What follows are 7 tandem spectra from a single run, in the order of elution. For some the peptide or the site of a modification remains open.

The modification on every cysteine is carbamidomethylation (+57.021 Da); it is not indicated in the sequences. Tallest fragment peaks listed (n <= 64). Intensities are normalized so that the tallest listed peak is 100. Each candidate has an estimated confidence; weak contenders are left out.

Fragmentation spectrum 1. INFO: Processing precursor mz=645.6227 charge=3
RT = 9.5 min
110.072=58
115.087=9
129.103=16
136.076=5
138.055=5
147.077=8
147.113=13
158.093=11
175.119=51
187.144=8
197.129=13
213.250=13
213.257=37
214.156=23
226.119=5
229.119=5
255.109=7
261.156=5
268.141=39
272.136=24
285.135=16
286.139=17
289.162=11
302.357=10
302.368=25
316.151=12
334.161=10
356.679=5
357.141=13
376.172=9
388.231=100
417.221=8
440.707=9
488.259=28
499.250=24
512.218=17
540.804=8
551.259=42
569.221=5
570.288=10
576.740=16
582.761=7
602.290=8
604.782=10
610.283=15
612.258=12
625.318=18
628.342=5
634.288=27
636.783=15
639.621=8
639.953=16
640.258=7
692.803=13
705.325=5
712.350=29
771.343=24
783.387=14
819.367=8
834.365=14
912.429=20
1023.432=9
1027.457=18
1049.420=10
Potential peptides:
1. ERPAN[-17.0265]YGHDEASHAQNR: leaning
Peak identities: Imm-H (110.072), Imm-Y (136.076), y1-NH3 (158.093), y1 (175.119), b2-H2O (268.141), y2-NH3 (272.136), y2 (289.162), y6++ (356.679), y3 (417.221), y4 (488.259), b9++ (512.218), b5 (551.259), b10++ (576.740), y10++ (582.761), b11++ (612.258), y5 (625.318), parent-H2O+++ (639.621), parent-NH3+++ (639.953), y12++ (692.803), y6 (712.350), b7 (771.343), y7 (783.387), y8 (912.429), b9 (1023.432), y9 (1027.457)

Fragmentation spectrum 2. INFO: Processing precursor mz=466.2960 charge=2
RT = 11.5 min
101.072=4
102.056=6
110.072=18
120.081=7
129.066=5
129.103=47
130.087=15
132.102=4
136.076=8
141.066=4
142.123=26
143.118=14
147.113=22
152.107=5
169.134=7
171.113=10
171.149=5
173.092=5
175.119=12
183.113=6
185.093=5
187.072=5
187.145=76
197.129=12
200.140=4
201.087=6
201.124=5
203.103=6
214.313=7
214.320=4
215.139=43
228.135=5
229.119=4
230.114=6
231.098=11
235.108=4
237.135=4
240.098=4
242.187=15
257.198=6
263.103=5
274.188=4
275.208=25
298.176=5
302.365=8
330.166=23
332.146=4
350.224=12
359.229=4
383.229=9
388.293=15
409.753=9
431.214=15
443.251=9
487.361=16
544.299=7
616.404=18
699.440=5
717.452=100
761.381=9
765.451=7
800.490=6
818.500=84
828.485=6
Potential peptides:
1. ITTEVIKK: confident
Mods: none | Elemental formula: C42H78N10O13 | Calculated monoisotopic mass: 930.5750 Da | Backbone bonds with an ion: 7 of 7
Peak identities: Imm-E (102.056), y1-H2O (129.103), y1-NH3 (130.087), y1 (147.113), internal-TT-H2O (185.093), a2 (187.145), b2-H2O (197.129), internal-EV-CO (201.124), internal-TT (203.103), b2 (215.139), internal-EV (229.119), internal-TE (231.098), internal-IK (242.187), y2-H2O (257.198), y2 (275.208), b3-H2O (298.176), internal-TEV (330.166), internal-TTE (332.146), y6-H2O++ (350.224), y6++ (359.229), y3 (388.293), y7++ (409.753), internal-TTEV (431.214), internal-TEVI (443.251), y4 (487.361), b5 (544.299), y5 (616.404), y6-H2O (699.440), y6 (717.452), y7-H2O (800.490), y7 (818.500)

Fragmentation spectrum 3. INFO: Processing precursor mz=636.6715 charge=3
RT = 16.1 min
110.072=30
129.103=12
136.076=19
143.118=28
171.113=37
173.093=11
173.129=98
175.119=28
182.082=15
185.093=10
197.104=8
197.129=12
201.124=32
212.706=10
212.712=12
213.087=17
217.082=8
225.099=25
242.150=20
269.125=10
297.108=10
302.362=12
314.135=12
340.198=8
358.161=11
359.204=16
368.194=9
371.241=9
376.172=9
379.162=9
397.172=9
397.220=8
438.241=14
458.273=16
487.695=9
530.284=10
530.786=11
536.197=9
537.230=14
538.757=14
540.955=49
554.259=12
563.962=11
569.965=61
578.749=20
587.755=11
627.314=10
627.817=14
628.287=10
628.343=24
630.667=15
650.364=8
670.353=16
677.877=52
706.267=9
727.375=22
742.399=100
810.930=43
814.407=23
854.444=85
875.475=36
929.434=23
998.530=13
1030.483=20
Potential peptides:
1. SLSHEVTRPEVQEQIR: fairly confident
Mods: none | Elemental formula: C80H134N26O28 | Calculated monoisotopic mass: 1906.9861 Da | Backbone bonds with an ion: 7 of 15 | From protein: LysM peptidoglycan-binding domain-containing protein (JBJ86_02200, A0AAN5PEJ2)
Peak identities: Imm-H (110.072), a2 (173.129), y1 (175.119), b2 (201.124), y13+++ (540.955), b5 (554.259), y14+++ (569.965), y10++ (628.343), parent-H2O+++ (630.667), y11++ (677.877), y12++ (742.399), y13++ (810.930), y14++ (854.444), y8 (998.530)

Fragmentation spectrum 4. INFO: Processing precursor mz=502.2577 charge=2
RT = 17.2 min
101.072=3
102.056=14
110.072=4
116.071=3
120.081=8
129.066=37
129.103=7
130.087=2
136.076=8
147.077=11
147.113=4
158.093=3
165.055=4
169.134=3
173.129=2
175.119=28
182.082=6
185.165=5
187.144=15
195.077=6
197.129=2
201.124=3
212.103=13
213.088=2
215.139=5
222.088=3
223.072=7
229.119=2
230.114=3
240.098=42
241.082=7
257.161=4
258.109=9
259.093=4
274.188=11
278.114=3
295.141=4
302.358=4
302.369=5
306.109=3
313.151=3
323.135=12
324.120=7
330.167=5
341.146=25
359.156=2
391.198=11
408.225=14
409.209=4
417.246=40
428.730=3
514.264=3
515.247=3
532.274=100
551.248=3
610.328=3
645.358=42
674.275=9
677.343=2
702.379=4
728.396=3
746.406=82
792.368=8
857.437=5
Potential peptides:
1. EQTLDE[+14.0157]VR: fairly confident
Mods: methylation on E6 | Elemental formula: C41H70N12O17 | Calculated monoisotopic mass: 1002.4982 Da | Backbone bonds with an ion: 6 of 7
Peak identities: Imm-Q (101.072), a1 (102.056), y1-NH3 (158.093), y1 (175.119), internal-TL-CO (187.144), internal-TL-H2O (197.129), internal-LD-CO (201.124), internal-TL (215.139), internal-LD (229.119), a2 (230.114), b2-H2O (240.098), b2-NH3 (241.082), y2-NH3 (257.161), b2 (258.109), internal-DE[+14.0157] (259.093), y2 (274.188), internal-TLD (330.167), b3-H2O (341.146), b3 (359.156), y3 (417.246), y7-H2O++ (428.730), y4-H2O (514.264), y4-NH3 (515.247), y4 (532.274), y5 (645.358), y6-H2O (728.396), y6 (746.406), y7-NH3 (857.437)

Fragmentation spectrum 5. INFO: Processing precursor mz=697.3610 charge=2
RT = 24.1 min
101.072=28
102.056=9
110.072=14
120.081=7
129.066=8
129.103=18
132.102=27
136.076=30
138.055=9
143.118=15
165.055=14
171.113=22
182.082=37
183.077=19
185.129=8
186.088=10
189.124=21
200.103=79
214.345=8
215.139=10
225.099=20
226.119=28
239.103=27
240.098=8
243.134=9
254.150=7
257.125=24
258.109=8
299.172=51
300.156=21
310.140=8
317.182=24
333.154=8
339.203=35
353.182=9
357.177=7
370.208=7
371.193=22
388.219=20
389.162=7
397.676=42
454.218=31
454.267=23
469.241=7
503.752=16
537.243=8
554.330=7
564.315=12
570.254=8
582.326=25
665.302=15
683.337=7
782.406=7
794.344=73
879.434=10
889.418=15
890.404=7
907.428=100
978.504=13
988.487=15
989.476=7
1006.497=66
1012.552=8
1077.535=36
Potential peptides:
1. HSPTNQELVAQGL: confident
Mods: none | Elemental formula: C59H96N18O21 | Calculated monoisotopic mass: 1392.6997 Da | Backbone bonds with an ion: 9 of 12
Peak identities: Imm-Q (101.072), Imm-E (102.056), Imm-H (110.072), y1 (132.102), y2-H2O (171.113), internal-QG (186.088), y2 (189.124), internal-AQ (200.103), internal-EL-CO (215.139), b2 (225.099), internal-QE-H2O (240.098), internal-EL (243.134), internal-AQG (257.125), internal-QE (258.109), y3-H2O (299.172), y3-NH3 (300.156), y3 (317.182), b6++ (333.154), y4-H2O (370.208), y4-NH3 (371.193), y4 (388.219), b7-NH3++ (389.162), b7++ (397.676), b8++ (454.218), b9++ (503.752), b5 (537.243), internal-PTNQE (570.254), b6 (665.302), internal-PTNQEL (683.337), b7 (794.344), a8 (879.434), b8-H2O (889.418), b8-NH3 (890.404), b8 (907.428), a9 (978.504), b9-H2O (988.487), b9-NH3 (989.476), b9 (1006.497), b10 (1077.535)

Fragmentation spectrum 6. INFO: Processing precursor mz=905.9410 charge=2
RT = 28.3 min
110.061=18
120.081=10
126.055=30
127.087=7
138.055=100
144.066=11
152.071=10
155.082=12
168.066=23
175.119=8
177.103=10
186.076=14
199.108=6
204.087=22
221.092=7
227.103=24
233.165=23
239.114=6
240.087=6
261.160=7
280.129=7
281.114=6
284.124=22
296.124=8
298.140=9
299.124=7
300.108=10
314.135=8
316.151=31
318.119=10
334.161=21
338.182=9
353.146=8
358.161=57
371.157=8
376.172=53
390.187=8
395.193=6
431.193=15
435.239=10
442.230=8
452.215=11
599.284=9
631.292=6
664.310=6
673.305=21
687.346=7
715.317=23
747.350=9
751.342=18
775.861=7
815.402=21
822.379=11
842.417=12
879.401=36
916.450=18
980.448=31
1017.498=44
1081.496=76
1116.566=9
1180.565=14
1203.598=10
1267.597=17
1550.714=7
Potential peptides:
1. IFGPESVTTGASNDIM[+15.9949]R: confident
Mods: oxidation on M16 | Elemental formula: C76H123N21O28S | Calculated monoisotopic mass: 1809.8567 Da | Backbone bonds with an ion: 12 of 16 | From protein: ATP-dependent zinc metalloprotease FtsH (ftsH, A0AAN5T7W4)
Peak identities: Imm-F (120.081), y1 (175.119), a2 (233.165), b2 (261.160), internal-GPE (284.124), internal-PES-H2O (296.124), internal-ESV-H2O (298.140), internal-PES (314.135), internal-ESV (316.151), internal-GPES (371.157), internal-FGPE (431.193), y3 (435.239), y5 (664.310), y6-CH4SO (687.346), y14++ (747.350), y6 (751.342), y15++ (775.861), y8-CH4SO (815.402), y7 (822.379), y8 (879.401), y9-CH4SO (916.450), y9 (980.448), y10-CH4SO (1017.498), y10 (1081.496), y11-CH4SO (1116.566), y11 (1180.565), y12-CH4SO (1203.598), y12 (1267.597), y15 (1550.714)

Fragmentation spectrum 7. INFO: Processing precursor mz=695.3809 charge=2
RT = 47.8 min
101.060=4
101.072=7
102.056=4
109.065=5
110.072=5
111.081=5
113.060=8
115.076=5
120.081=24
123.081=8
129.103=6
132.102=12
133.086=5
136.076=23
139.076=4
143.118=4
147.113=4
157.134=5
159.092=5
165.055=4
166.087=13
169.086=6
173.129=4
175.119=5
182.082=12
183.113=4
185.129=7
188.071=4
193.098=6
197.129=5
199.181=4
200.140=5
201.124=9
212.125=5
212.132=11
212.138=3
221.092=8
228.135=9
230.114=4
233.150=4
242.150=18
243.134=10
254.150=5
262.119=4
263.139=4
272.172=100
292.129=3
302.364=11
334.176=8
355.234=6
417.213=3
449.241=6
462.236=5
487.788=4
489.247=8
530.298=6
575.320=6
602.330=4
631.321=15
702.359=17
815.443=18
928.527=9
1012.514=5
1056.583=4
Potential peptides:
1. GYIQLLAPFDPR: confident
Mods: none | Elemental formula: C66H100N16O17 | Calculated monoisotopic mass: 1388.7452 Da | Backbone bonds with an ion: 8 of 11
Peak identities: Imm-Q (101.072), Imm-F (120.081), Imm-Y (136.076), internal-LA-CO (157.134), y1 (175.119), internal-LA (185.129), a2 (193.098), b2 (221.092), internal-IQ (242.150), y2 (272.172), b3 (334.176), internal-IQL (355.234), b4 (462.236), b5 (575.320), y5 (631.321), y6 (702.359), y7 (815.443), y8 (928.527), y9 (1056.583)

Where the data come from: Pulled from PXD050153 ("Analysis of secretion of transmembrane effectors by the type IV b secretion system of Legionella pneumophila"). Organism(s): Legionella pneumophila. Digest: trypsin. Instrument: Q Exactive, HCD.